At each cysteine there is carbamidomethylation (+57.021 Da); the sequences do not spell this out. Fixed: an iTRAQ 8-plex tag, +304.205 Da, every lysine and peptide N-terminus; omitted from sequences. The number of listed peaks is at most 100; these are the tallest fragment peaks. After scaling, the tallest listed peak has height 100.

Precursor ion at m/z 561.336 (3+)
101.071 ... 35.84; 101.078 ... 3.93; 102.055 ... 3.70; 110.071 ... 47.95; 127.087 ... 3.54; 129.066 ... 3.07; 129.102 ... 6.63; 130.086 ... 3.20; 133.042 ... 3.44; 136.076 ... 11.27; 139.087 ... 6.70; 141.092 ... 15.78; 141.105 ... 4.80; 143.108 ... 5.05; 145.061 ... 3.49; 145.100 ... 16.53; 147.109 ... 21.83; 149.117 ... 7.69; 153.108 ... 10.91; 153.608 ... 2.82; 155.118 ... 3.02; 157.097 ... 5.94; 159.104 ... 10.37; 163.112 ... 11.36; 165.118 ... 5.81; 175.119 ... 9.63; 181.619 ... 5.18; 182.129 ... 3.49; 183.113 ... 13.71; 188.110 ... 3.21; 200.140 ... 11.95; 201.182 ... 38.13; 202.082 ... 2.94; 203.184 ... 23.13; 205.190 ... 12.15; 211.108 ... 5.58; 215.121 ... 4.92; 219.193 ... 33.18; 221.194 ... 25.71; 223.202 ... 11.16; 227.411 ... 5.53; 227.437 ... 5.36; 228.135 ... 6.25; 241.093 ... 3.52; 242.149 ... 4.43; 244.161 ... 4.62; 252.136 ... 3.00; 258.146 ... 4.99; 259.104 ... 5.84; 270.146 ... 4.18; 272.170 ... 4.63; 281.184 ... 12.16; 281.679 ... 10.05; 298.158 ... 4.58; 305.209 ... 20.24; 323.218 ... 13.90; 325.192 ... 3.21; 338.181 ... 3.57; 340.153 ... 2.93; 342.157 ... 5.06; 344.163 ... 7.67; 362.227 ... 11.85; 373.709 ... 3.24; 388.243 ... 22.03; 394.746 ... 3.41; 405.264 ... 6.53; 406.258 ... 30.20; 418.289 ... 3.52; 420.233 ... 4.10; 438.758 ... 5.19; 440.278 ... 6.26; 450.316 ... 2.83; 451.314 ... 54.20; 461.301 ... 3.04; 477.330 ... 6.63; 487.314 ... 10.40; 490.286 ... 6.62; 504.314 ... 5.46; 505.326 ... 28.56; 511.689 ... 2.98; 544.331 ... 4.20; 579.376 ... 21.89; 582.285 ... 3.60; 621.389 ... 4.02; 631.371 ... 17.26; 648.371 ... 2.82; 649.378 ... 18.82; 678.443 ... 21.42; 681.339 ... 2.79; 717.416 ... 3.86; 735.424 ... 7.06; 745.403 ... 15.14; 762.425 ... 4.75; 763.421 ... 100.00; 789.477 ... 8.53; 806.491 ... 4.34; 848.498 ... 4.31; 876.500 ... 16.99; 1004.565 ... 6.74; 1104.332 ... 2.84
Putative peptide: TVGSNIQVQK - 99%
Modified residues: only the fixed ones; Elemental formula: C59[13C]14H128N20[15N]2O22; Calculated mass: 1680.9984 Da; Matched intensity: 41%; Backbone bonds with an ion: 8 of 9; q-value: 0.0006; From protein: Oligophrenin-1 (OPHN1, A0A452FB94); Organism: Capra hircus; Precursor neutral mass: 1680.986 Da
Annotation: 101.071 Imm-Q; 241.093 int. GSN-H2O; 259.104 int. GSN; 281.679 y2-NH3++; 305.209 cleaved tag; 406.258 b1; 451.314 y1; 477.330 a2; 487.314 b2-H2O; 505.326 b2; 544.331 b3-H2O; 579.376 y2; 631.371 b4-H2O; 649.378 b4; 678.443 y3; 735.424 a5; 745.403 b5-H2O; 763.421 b5; 789.477 y4-NH3; 806.491 y4; 876.500 b6; 1004.565 b7

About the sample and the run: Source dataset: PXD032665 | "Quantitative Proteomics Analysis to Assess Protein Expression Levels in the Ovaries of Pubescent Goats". The sample is from Capra hircus. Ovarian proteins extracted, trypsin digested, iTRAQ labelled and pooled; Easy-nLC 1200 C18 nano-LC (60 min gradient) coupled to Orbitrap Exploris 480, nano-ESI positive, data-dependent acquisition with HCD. Experimental condition: strain: Anhui white goat; material: ovary; itraq mix: prepubertal and pubertal ovaries. Proteins were proteolysed with trypsin.